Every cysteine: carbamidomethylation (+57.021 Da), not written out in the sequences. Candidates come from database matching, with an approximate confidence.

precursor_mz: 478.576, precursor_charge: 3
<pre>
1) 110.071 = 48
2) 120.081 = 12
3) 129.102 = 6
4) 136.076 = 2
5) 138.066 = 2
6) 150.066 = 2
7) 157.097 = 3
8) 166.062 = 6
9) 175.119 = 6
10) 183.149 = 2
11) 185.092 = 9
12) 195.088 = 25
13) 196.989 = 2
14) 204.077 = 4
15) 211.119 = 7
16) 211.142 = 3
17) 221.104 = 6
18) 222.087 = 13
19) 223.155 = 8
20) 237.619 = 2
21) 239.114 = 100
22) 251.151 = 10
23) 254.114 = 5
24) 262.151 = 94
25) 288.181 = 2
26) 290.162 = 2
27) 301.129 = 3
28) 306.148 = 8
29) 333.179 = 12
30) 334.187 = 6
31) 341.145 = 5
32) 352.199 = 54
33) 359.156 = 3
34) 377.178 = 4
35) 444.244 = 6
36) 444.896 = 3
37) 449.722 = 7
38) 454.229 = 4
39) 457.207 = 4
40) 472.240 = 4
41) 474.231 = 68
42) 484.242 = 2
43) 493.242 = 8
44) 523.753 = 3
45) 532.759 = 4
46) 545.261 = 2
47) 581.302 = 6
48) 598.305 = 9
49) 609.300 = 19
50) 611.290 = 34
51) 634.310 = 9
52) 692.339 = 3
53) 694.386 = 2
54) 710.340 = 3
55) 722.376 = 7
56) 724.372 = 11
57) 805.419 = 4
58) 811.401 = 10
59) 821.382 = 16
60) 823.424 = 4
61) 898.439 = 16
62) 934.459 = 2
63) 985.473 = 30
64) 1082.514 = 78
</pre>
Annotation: 110.071 -> Imm-H, 157.097 -> internal PS-CO, 175.119 -> y1+, 183.149 -> internal LP-CO, 185.092 -> internal PS, 211.119 -> a2+, 211.142 -> internal LP, 221.104 -> b2-H2O+, 223.155 -> internal HL-CO, 237.619 -> y4++, 239.114 -> b2+, 251.151 -> internal HL, 262.151 -> y2+, 306.148 -> y5++, 334.187 -> b3-H2O+, 352.199 -> b3+, 359.156 -> internal PSSS, 377.178 -> y3+, 444.896 -> y12+++, 449.722 -> y8++, 457.207 -> y4-NH3+, 472.240 -> internal PSSSL, 474.231 -> y4+, 493.242 -> y9++, 532.759 -> y10-H2O++, 598.305 -> y11++, 609.300 -> internal PSSSLH, 611.290 -> y5+, 692.339 -> b7-H2O+, 710.340 -> b7+, 724.372 -> y6+, 805.419 -> b8-H2O+, 811.401 -> y7+, 823.424 -> b8+, 898.439 -> y8+, 985.473 -> y9+, 1082.514 -> y10+
Peptide: THLPSSSLHPDSR (very high, 99%)
Elemental formula: C60H96N20O21 | Calculated mass: 1432.7059 Da | Cleavages seen: 12 of 12 | Species: Sordaria macrospora | Observed mass: 1432.706 Da | Termini: one end was not made by the enzyme | Order not shown by the fragments: none

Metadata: The sample was sourced from Sordaria macrospora. Sample conditions: strain: R19027 (wild type); genotype: wild type; genome: PRJNA391581; material: mycelium; time: 7 days; medium: BMM liquid medium; method: trypsin digestion, pH 8. The protease used was trypsin.